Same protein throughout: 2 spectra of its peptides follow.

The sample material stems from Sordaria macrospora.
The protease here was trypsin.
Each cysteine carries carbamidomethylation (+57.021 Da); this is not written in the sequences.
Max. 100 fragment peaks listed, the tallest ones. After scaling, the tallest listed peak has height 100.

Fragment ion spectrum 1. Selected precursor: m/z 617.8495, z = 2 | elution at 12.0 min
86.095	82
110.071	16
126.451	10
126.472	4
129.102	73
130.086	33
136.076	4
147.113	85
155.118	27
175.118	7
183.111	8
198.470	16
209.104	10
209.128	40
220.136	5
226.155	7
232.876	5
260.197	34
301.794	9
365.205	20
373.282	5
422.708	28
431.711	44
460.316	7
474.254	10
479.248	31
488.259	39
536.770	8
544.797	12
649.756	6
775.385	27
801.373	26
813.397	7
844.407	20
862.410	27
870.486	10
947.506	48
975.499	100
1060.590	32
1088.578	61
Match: AHRPSPESLIK
Reliability: high
Alternatives: none
What each peak is: immonium L/I = 86.10; immonium H = 110.07; y1-H2O = 129.10; y1-NH3 = 130.09; y1 = 147.11; b2 = 209.10; y2 = 260.20; b3 = 365.21; y3 = 373.28; b8-H2O++ = 422.71; b8++ = 431.71; y4 = 460.32; b9-H2O++ = 479.25; b9++ = 488.26; b10++ = 544.80; b7 = 775.39; b8-H2O = 844.41; b8 = 862.41; y8 = 870.49; a9 = 947.51; b9 = 975.50; a10 = 1060.59; b10 = 1088.58

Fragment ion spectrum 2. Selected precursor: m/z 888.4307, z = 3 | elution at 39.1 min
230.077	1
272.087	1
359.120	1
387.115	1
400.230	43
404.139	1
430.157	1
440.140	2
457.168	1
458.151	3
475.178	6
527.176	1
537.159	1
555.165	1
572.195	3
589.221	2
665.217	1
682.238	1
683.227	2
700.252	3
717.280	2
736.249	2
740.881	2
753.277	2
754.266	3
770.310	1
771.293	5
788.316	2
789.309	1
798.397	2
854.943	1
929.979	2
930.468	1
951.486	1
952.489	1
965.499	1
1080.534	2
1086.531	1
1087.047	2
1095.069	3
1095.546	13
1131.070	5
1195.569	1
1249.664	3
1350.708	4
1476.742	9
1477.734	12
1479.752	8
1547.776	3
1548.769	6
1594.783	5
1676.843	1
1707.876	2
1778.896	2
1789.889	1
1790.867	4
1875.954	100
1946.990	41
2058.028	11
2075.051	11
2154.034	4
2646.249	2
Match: SSDNANQAPAIDETPISPSRPDPQR
Reliability: high
Alternatives: none
What each peak is: internal DN = 230.08; b3-H2O = 272.09; b4-NH3 = 387.12; y3 = 400.23; b4 = 404.14; b5-H2O = 457.17; b5-NH3 = 458.15; b5 = 475.18; b6-NH3 = 572.20; b6 = 589.22; b7-NH3 = 700.25; b7 = 717.28; b8-H2O = 770.31; b8-NH3 = 771.29; b8 = 788.32; y8 = 952.49; y20-NH3++ = 1086.53; y11 = 1249.66; y12 = 1350.71; y13 = 1479.75; y14 = 1594.78; y15 = 1707.88; y16 = 1778.90; y17 = 1875.95; y18 = 1946.99; y19-NH3 = 2058.03; y19 = 2075.05

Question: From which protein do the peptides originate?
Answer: RPEL repeat protein (SMACR_07386, A0A8S8ZGV9).

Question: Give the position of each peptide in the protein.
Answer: SSDNANQAPAIDETPISPSRPDPQR (4-28), AHRPSPESLIK (81-91).

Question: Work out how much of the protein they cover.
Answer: 30% of the sequence (36 out of 121 residues).